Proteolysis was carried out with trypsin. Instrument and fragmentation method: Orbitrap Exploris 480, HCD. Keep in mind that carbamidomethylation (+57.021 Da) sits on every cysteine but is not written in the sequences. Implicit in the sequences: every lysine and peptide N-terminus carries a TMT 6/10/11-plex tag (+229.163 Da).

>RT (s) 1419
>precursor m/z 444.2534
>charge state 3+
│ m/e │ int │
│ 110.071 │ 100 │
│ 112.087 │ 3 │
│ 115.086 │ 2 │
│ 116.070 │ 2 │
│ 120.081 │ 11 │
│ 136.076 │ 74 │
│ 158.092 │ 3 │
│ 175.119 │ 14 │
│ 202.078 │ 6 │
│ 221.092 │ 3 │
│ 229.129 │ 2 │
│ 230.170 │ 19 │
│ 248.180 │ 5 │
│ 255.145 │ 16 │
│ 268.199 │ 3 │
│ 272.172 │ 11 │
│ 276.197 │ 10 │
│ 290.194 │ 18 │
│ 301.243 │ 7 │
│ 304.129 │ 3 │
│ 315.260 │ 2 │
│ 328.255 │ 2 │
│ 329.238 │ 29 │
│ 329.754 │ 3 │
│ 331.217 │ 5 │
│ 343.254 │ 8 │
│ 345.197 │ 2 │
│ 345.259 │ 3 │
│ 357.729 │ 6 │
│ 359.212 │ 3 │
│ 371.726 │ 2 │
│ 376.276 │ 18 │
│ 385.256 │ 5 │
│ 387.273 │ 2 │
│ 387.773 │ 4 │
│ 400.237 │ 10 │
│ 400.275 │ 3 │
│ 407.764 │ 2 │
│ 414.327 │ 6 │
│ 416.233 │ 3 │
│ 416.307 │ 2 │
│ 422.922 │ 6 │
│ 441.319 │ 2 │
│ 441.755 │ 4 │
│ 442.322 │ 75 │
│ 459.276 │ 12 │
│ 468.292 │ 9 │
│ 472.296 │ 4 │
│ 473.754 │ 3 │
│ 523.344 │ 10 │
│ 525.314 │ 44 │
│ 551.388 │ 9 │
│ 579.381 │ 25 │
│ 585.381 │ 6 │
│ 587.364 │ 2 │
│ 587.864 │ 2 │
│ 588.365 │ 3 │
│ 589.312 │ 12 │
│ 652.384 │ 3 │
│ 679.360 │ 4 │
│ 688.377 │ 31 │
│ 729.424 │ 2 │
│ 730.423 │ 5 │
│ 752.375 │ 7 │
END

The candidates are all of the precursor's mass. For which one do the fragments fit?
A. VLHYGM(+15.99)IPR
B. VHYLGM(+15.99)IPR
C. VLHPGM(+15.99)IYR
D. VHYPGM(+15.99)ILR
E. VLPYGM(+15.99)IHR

Option: A; peptide: VLHYGM(+15.99)IPR. Number of matched b and y ions: 12 for A, 8 for B, 6 for C, 2 for D and 3 for E.

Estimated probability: 0.99
Peak labels: y1+ at 175.119, y2+ at 272.172, y3+ at 385.256, y5+ at 589.312, y6+ at 752.375, b1+ at 329.238, b2+ at 442.322, b3+ at 579.381, b3++ at 290.194, b4++ at 371.726, b5++ at 400.237, b6++ at 473.754, y1-NH3+ at 158.092, y2-NH3+ at 255.145, y4-CH4SO+ at 468.292, y5-CH4SO+ at 525.314, y6-CH4SO+ at 688.377, a1+ at 301.243, a2+ at 414.327, a3+ at 551.388, prec-CH4SO+++ at 422.922, internal-YG at 221.092, immonium H at 110.071, immonium R-NH3 at 112.087, immonium Y at 136.076, cleaved tag at 230.170